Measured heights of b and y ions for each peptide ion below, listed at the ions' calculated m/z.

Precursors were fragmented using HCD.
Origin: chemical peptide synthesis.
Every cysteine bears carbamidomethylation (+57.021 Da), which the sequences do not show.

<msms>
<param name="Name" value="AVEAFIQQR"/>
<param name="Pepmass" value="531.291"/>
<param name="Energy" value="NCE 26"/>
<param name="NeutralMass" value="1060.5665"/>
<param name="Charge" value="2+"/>
<mz>171.113 175.119 272.664 300.155 303.178 346.198 371.193 381.716 431.236 446.238 495.772 518.261 544.320 631.345 691.389 762.426 887.462 891.468 990.537</mz>
<intensity>57 6 1 24 13 8 16 1 44 7 2 7 46 3 64 65 1 100 1</intensity>
<annotation>"b2" "y1" "y4^2+" "b3" "y2" "y5^2+" "b4" "y6^2+" "y3" "y7^2+" "y8^2+" "b5" "y4" "b6" "y5" "y6" "b8" "y7" "y8"</annotation>
</msms>

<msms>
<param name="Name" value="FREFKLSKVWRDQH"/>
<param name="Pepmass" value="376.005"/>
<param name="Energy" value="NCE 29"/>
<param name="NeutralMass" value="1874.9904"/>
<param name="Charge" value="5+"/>
<mz>152.592 156.077 217.113 278.135 280.809 284.135 303.504 304.177 323.507 346.203 352.518 354.695 371.175 379.226 390.212 399.162 411.237 420.709 432.911 433.219 441.252 454.753 481.933 484.757 493.286 518.801 528.273 531.628 555.263 574.314 580.288 584.815 708.383 741.343 821.467 840.411 908.499</mz>
<intensity>1 64 2 4 5 9 1 25 2 2 7 4 100 5 18 4 14 52 8 43 3 10 1 9 1 14 25 3 7 1 15 8 14 14 3 7 2</intensity>
<annotation>"b2^2+" "y1" "b3^2+" "y4^2+" "y6^3+" "y2" "b7^3+" "b2" "y7^3+" "b8^3+" "y8^3+" "b5^2+" "y5^2+" "b9^3+" "y9^3+" "y3" "b6^2+" "y6^2+" "y10^3+" "b3" "b10^3+" "b7^2+" "y11^3+" "y7^2+" "b11^3+" "b8^2+" "y8^2+" "b12^3+" "y4" "b13^3+" "b4" "y9^2+" "b5" "y5" "b6" "y6" "b7"</annotation>
</msms>

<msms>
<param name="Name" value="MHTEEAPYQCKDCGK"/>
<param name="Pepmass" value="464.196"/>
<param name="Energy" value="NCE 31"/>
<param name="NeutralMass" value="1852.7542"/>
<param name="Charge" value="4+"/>
<mz>147.113 204.134 269.107 314.623 364.165 370.154 385.836 479.192 499.197 529.723 578.250 607.287 628.240 699.277 767.317 895.376 1058.439</mz>
<intensity>18 9 22 3 16 4 42 5 5 27 100 4 43 10 17 12 8</intensity>
<annotation>"y1" "y2" "b2" "b5^2+" "y3" "b3" "y9^3+" "y4" "b4" "y8^2+" "y9^2+" "y5" "b5" "b6" "y6" "y7" "y8"</annotation>
</msms>

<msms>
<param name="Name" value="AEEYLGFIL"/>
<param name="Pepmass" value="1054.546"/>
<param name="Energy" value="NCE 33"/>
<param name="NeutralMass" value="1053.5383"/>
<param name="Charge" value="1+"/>
<mz>201.087 245.186 330.130 493.193 606.277 663.298 810.367 923.451</mz>
<intensity>73 8 100 27 4 17 10 1</intensity>
<annotation>"b2" "y2" "b3" "b4" "b5" "b6" "b7" "b8"</annotation>
</msms>

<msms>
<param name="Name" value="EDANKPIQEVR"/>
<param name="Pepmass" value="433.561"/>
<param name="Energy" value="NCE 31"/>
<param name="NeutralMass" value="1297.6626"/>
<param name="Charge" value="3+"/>
<mz>175.119 245.077 266.148 274.187 371.216 403.230 435.264 492.285 527.804 531.289 558.252 585.317 644.373 741.425 869.520</mz>
<intensity>25 4 1 21 14 57 24 9 12 64 1 6 15 100 3</intensity>
<annotation>"y1" "b2" "y4^2+" "y2" "y6^2+" "y3" "y7^2+" "y8^2+" "y9^2+" "y4" "b5" "y10^2+" "y5" "y6" "y7"</annotation>
</msms>

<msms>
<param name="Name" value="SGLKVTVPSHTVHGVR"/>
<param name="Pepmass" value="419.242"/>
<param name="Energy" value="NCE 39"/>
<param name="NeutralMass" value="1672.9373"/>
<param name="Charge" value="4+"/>
<mz>145.061 175.119 234.638 258.145 331.209 397.219 403.225 446.741 468.268 485.308 495.267 567.336 586.356 668.384 805.443 892.475 989.528</mz>
<intensity>8 97 19 16 44 25 38 23 65 17 21 57 48 100 11 17 8</intensity>
<annotation>"b2" "y1" "y4^2+" "b3" "y3" "y11^3+" "y7^2+" "y8^2+" "y4" "b5" "y9^2+" "y5" "b6" "y6" "y7" "y8" "y9"</annotation>
</msms>